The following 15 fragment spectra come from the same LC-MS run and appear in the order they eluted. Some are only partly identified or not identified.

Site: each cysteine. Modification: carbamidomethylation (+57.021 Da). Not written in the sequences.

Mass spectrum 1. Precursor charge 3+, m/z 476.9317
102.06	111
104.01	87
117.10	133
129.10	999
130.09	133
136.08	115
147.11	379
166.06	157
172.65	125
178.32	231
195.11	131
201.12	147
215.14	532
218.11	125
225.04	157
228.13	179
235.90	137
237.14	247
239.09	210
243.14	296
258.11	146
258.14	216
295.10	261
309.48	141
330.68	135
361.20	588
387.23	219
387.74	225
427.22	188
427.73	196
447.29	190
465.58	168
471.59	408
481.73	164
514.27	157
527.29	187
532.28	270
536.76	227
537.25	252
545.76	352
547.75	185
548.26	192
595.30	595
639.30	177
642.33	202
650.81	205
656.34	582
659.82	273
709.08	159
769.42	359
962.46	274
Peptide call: QRLEELKQ[+0.9840]QQK, probability 0.40; QRLEELKQQQ[+0.9840]K, probability 0.35; QRLEELKQQ[+0.9840]QK, probability 0.25
Measured neutral mass: 1427.773 Da
Identified fragments (top candidate):
mz,ion
102.06,immonium E
129.10,y1-H2O
130.09,y1-NH3
147.11,y1
258.14,y2-NH3
330.68,y5^2
387.23,y6^2
527.29,b4
532.28,y4
639.30,b5-NH3
656.34,b5
769.42,b6

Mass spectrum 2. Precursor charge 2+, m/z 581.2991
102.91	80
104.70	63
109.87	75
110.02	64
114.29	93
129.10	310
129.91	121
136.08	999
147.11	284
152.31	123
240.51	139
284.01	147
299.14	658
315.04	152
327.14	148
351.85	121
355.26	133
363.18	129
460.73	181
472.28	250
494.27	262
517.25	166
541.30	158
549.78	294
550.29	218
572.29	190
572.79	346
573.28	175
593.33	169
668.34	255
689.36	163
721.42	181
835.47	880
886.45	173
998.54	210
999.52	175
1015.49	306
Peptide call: YYNKVPVEK + a sodium ion in place of a proton (+21.982 Da) (site open), probability 0.90
Measured neutral mass: 1160.584 Da
Identified fragments:
mz,ion
129.10,y1-H2O
136.08,immonium Y
147.11,y1
299.14,a2
327.14,b2
494.27,y4
572.29,precursor-H2O^2
572.79,precursor-NH3^2
593.33,y5
668.34,b5
721.42,y6
835.47,y7
998.54,y8
1015.49,b8

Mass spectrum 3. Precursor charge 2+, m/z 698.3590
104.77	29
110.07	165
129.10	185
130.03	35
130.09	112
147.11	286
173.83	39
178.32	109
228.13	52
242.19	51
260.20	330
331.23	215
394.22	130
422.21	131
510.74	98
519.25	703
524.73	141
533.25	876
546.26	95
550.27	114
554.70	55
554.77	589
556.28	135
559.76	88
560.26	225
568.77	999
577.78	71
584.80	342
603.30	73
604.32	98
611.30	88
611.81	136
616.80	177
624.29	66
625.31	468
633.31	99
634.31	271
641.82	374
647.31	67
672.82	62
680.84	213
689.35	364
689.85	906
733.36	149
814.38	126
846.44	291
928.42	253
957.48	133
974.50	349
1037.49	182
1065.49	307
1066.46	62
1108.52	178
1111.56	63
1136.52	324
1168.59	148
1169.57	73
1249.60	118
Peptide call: LNGHQLENHALK with a sodium ion in place of a proton (+21.982 Da); the site is not settled, probability 0.90
Measured neutral mass: 1394.703 Da
Identified fragments:
mz,ion
110.07,immonium H
129.10,y1-H2O
130.09,y1-NH3
147.11,y1
228.13,b2
242.19,y2-H2O
260.20,y2
331.23,y3
394.22,a4
422.21,b4
524.73,b9-NH3^2
533.25,b9^2
550.27,b5
556.28,y9^2
559.76,b10-H2O^2
560.26,b10-NH3^2
568.77,b10^2
584.80,y10^2
616.80,b11-NH3^2
625.31,b11^2
633.31,y11-NH3^2
641.82,y11^2
689.35,precursor-H2O^2
689.85,precursor-NH3^2
733.36,y6
814.38,b7
846.44,y7
928.42,b8
957.48,y8-NH3
974.50,y8
1037.49,a9
1065.49,b9
1108.52,a10
1111.56,y9
1136.52,b10
1168.59,y10
1249.60,b11

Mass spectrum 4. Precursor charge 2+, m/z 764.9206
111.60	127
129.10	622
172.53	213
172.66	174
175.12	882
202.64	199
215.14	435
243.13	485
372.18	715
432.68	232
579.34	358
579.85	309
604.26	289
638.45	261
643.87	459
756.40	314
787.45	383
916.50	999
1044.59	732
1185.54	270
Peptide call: LEELKQ[+0.9840]QQKLDR, probability 0.90
PTMs: deamidation on Q6 | Calculated monoisotopic mass: 1527.8257 Da | Precursor mass error: +0.6 ppm | Explained intensity: 68% | Backbone bonds with an ion: 6 of 11 | Measured neutral mass: 1527.827 Da
Identified fragments:
mz,ion
175.12,y1
215.14,a2
243.13,b2
372.18,b3
579.34,y9^2
643.87,y10^2
756.40,precursor-NH3^2
787.45,y6
916.50,y7
1044.59,y8

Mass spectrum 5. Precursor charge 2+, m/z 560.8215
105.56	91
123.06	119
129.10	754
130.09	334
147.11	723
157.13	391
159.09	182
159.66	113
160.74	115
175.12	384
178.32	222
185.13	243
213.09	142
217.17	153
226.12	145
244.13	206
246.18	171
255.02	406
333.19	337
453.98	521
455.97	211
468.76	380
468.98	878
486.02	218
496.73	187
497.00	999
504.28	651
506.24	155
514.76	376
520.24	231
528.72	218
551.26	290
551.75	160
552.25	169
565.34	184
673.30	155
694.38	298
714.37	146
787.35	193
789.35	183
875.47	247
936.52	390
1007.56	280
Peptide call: IANKQ[+0.9840]FTAVK, probability 0.90; IAN[+0.9840]KQFTAVK, probability 0.05
PTMs: deamidation on Q5 | Calculated monoisotopic mass: 1119.6288 Da | Precursor mass error: -0.3 ppm | Explained intensity: 39% | Backbone bonds with an ion: 6 of 9 | Measured neutral mass: 1119.628 Da
Identified fragments (top candidate):
mz,ion
129.10,y1-H2O
130.09,y1-NH3
147.11,y1
157.13,a2
185.13,b2
246.18,y2
468.76,y8^2
504.28,y9^2
565.34,y5
694.38,y6
875.47,b8
936.52,y8
1007.56,y9

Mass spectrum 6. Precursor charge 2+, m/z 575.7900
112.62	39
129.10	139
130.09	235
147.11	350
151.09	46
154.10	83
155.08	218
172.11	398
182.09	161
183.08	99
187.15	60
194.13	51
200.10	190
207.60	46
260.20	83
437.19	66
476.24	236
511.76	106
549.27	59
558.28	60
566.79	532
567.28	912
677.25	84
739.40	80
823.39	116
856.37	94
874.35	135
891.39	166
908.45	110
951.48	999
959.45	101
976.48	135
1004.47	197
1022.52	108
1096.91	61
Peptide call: QAPDNEITIK and a sodium ion in place of a proton (+21.982 Da), position not fixed by the fragments, probability 0.90
Measured neutral mass: 1149.565 Da
Identified fragments:
mz,ion
129.10,y1-H2O
130.09,y1-NH3
147.11,y1
172.11,a2
182.09,b2-H2O
183.08,b2-NH3
200.10,b2
260.20,y2
476.24,y8^2
511.76,y9^2
566.79,precursor-H2O^2
567.28,precursor-NH3^2
677.25,b6
739.40,y6
874.35,b8-NH3
891.39,b8
951.48,y8
976.48,a9
1004.47,b9
1022.52,y9

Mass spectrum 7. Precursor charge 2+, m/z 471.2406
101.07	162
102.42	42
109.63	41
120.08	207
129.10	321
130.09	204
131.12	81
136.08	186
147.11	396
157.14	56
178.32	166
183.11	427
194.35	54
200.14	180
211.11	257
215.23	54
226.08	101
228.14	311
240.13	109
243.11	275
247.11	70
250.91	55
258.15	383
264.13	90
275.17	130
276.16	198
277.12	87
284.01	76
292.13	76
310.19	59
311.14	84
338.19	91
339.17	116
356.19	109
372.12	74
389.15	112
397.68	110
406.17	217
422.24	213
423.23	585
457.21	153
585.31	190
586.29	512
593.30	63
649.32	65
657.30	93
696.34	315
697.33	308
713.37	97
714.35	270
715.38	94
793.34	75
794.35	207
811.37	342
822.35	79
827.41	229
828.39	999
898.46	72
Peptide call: LNQYFQ[+0.9840]K, probability 0.95
PTMs: deamidation on Q6 | Calculated monoisotopic mass: 940.4654 Da | Precursor mass error: +1.3 ppm | Explained intensity: 65% | Backbone bonds with an ion: 6 of 6 | Measured neutral mass: 940.467 Da
Identified fragments:
mz,ion
101.07,immonium Q
120.08,immonium F
129.10,y1-H2O
130.09,y1-NH3
136.08,immonium Y
147.11,y1
200.14,a2
211.11,b2-NH3
228.14,b2
243.11,int(NQ)
258.15,y2-H2O
264.13,int(QY-CO)
276.16,y2
277.12,int(FQ[+0.9840])
292.13,int(QY)
311.14,int(YF)
338.19,b3-H2O
339.17,b3-NH3
356.19,b3
406.17,int(NQY)
423.23,y3
586.29,y4
697.33,y5-NH3
714.35,y5
811.37,y6-NH3
828.39,y6

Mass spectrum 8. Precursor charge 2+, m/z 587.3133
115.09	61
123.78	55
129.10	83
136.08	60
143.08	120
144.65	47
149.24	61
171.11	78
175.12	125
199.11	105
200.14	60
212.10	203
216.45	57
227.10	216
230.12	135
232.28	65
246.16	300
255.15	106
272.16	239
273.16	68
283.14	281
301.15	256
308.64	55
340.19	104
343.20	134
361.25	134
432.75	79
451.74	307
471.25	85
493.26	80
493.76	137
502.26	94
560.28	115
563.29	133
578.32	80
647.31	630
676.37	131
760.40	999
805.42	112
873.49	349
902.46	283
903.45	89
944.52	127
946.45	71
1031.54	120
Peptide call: AASAILSQADAR, probability 0.99
PTMs: none | Calculated monoisotopic mass: 1172.6149 Da | Precursor mass error: -2.5 ppm | Explained intensity: 58% | Backbone bonds with an ion: 8 of 11 | Measured neutral mass: 1172.612 Da | Peptide ends: one end was not made by the enzyme
Identified fragments:
mz,ion
115.09,a2
143.08,b2
175.12,y1
212.10,b3-H2O
230.12,b3
246.16,y2
272.16,int(SAI)
273.16,a4
283.14,b4-H2O
301.15,b4
343.20,int(ASAI)
560.28,y5
578.32,precursor-H2O^2
647.31,y6
760.40,y7
873.49,y8
944.52,y9

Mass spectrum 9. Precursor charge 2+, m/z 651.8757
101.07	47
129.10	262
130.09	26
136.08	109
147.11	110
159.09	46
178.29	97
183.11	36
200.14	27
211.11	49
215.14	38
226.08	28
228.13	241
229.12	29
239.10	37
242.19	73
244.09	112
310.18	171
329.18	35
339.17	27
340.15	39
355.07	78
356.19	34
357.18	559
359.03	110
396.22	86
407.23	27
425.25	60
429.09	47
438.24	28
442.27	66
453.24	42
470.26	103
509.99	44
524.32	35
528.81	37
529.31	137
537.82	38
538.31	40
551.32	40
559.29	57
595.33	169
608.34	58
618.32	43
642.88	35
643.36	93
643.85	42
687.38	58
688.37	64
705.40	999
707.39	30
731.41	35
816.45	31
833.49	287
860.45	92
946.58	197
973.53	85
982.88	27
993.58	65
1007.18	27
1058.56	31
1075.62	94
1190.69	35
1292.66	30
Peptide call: LNQ[+0.9840]LKPGLQYK, probability 0.99
PTMs: deamidation on Q3 | Calculated monoisotopic mass: 1301.7343 Da | Precursor mass error: +1.9 ppm | Explained intensity: 74% | Backbone bonds with an ion: 10 of 10 | Measured neutral mass: 1301.737 Da
Identified fragments:
mz,ion
101.07,immonium Q
129.10,y1-H2O
130.09,y1-NH3
136.08,immonium Y
147.11,y1
200.14,a2
211.11,b2-NH3
228.13,b2
242.19,int(LK)
244.09,int(NQ[+0.9840])
310.18,y2
329.18,a3
339.17,b3-H2O
340.15,b3-NH3
357.18,b3
396.22,int(PGLQ)
438.24,y3
442.27,a4
453.24,b4-NH3
470.26,b4
538.31,y9^2
551.32,y4
559.29,int(PGLQY)
595.33,y10^2
608.34,y5
642.88,precursor-H2O^2
643.36,precursor-NH3^2
688.37,y6-NH3
705.40,y6
833.49,y7
946.58,y8
993.58,b9
1075.62,y9

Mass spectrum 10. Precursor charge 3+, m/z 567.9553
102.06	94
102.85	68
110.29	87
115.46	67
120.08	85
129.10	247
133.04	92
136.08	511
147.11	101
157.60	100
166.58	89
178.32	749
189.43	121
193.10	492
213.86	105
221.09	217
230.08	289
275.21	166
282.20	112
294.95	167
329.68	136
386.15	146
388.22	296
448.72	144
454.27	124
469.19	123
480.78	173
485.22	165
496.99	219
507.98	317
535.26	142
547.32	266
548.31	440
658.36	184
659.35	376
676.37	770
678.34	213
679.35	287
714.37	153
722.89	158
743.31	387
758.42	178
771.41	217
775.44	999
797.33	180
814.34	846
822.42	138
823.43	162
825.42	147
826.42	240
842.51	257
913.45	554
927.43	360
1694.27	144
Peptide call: CPQVEEAIVQSGQ[+0.9840]KK, probability 0.65; CPQVEEAIVQ[+0.9840]SGQKK, probability 0.15
Measured neutral mass: 1700.844 Da
Identified fragments (top candidate):
mz,ion
102.06,immonium E
129.10,y1-H2O
133.04,a1
147.11,y1
275.21,y2
329.68,y6-H2O^2
386.15,b3
388.22,y7^2
485.22,b4
548.31,y5
658.36,y6-H2O
676.37,y6
714.37,y13-NH3^2
722.89,y13^2
743.31,b6
771.41,y14^2
775.44,y7
797.33,b7-NH3
814.34,b7
927.43,b8

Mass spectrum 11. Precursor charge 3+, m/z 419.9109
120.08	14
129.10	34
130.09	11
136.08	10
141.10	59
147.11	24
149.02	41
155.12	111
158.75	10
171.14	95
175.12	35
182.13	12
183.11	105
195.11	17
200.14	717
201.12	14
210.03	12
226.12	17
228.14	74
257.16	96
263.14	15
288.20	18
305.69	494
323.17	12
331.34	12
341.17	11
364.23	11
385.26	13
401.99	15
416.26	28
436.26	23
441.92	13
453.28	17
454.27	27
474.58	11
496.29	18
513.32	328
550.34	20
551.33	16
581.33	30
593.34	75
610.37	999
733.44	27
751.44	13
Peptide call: no peptide assigned
Measured neutral mass: 1256.711 Da

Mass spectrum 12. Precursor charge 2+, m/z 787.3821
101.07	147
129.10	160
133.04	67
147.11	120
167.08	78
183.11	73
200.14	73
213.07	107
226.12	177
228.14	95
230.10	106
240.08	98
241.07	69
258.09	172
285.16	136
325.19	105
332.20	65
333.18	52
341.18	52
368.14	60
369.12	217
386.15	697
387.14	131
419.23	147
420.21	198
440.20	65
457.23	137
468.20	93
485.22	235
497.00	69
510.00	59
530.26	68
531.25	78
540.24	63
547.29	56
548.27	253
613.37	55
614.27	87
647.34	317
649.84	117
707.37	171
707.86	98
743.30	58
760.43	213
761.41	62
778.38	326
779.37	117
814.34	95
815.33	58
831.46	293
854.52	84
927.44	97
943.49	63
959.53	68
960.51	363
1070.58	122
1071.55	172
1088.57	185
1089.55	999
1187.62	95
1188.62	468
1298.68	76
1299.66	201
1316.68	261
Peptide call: CPQVEEAIVQSGQ[+0.9840]K, probability 0.70; CPQVEEAIVQ[+0.9840]SGQK, probability 0.25
Measured neutral mass: 1572.750 Da
Identified fragments (top candidate):
mz,ion
101.07,immonium Q
129.10,y1-H2O
133.04,a1
147.11,y1
200.14,int(QV-CO)
226.12,int(PQ)
228.14,int(QV)
230.10,a2
240.08,b2-H2O
258.09,b2
325.19,int(PQV)
333.18,y3
368.14,b3-H2O
369.12,b3-NH3
386.15,b3
420.21,y4
457.23,a4
468.20,b4-NH3
485.22,b4
530.26,y5-H2O
531.25,y5-NH3
548.27,y5
614.27,b5
647.34,y6
649.84,y12-H2O^2
707.37,y13^2
743.30,b6
760.43,y7
778.38,precursor-H2O^2
814.34,b7
831.46,y8
927.44,b8
943.49,y9-NH3
960.51,y9
1071.55,y10-H2O
1089.55,y10
1188.62,y11
1298.68,y12-H2O
1299.66,y12-NH3
1316.68,y12

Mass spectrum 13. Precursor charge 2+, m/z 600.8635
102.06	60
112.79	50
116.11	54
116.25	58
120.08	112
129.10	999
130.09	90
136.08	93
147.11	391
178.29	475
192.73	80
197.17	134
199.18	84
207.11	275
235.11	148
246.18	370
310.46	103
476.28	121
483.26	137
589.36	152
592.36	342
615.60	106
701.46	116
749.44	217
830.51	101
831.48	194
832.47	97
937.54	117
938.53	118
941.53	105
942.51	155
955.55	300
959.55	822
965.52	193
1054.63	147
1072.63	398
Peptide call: KIQEILTQ[+0.9840]VK, probability 0.98
PTMs: deamidation on Q8 | Calculated monoisotopic mass: 1199.7125 Da | Precursor mass error: -0.1 ppm | Explained intensity: 65% | Backbone bonds with an ion: 7 of 9 | Measured neutral mass: 1199.712 Da
Identified fragments:
mz,ion
102.06,immonium E
129.10,y1-H2O
130.09,y1-NH3
147.11,y1
246.18,y2
476.28,y4
589.36,y5
592.36,precursor-NH3^2
831.48,y7
937.54,b8-H2O
938.53,b8-NH3
941.53,y8-H2O
942.51,y8-NH3
955.55,b8
959.55,y8
1054.63,b9
1072.63,y9

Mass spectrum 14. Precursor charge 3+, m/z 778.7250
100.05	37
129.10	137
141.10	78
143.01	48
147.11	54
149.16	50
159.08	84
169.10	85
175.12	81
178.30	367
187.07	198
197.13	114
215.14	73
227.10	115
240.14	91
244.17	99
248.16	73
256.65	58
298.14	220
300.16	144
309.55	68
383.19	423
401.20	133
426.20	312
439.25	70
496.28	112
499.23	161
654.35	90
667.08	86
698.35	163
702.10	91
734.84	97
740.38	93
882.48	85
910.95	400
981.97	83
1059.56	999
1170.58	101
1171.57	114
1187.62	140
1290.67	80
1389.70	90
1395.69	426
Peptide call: DALTLPEAQPQNSEN[+0.9840]GALHVTK, probability 0.70; DALTLPEAQPQN[+0.9840]SENGALHVTK, probability 0.15
Measured neutral mass: 2333.153 Da
Identified fragments (top candidate):
mz,ion
129.10,y1-H2O
147.11,y1
159.08,a2
187.07,b2
248.16,y2
298.14,int(PEA)
300.16,b3
383.19,b4-H2O
401.20,b4
426.20,int(PEAQ)
496.28,b5-H2O
698.35,y13^2
740.38,b7
910.95,y17^2
1170.58,y11
1395.69,y13

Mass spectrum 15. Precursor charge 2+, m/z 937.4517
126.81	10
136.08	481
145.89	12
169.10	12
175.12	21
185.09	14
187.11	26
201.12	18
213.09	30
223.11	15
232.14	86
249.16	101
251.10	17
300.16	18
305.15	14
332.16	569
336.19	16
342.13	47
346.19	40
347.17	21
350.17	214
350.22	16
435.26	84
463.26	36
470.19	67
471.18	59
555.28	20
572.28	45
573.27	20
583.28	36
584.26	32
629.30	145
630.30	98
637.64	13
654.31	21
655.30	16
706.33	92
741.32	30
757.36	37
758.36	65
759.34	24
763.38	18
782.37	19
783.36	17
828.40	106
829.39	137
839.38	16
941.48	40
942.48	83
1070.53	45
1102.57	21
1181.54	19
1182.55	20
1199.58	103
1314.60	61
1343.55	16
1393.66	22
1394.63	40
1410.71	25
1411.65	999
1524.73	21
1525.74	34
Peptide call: VSYIPDEQIAQ[+0.9840]GPENGR, probability 0.70; VSYIPDEQIAQGPEN[+0.9840]GR, probability 0.20; VSYIPDEQ[+0.9840]IAQGPENGR, probability 0.10
Measured neutral mass: 1872.889 Da
Identified fragments (top candidate):
mz,ion
136.08,immonium Y
169.10,b2-H2O
175.12,y1
185.09,int(PD-CO)
187.11,b2
213.09,int(PD)
223.11,int(SY-CO)
232.14,y2
251.10,int(SY)
332.16,b3-H2O
342.13,int(PDE)
346.19,y3
350.17,b3
435.26,a4
463.26,b4
470.19,int(PDEQ)
572.28,y5
583.28,int(PDEQI)
629.30,y6
654.31,int(PDEQIA)
706.33,y13^2
741.32,y7-NH3
758.36,y7
829.39,y8
942.48,y9
1070.53,y10
1182.55,y11-NH3
1199.58,y11
1314.60,y12
1394.63,y13-NH3
1411.65,y13
1524.73,y14
1525.74,y14+i

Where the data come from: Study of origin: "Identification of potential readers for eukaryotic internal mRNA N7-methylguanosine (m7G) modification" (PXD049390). The sample was obtained from Homo sapiens. Sample details: strain: HepG2; material: cell lysate; extract: biotinylated RNA probe streptavidin pull-down; fraction: gel band 04. The enzyme used for digestion was trypsin. Run on Orbitrap Fusion Lumos.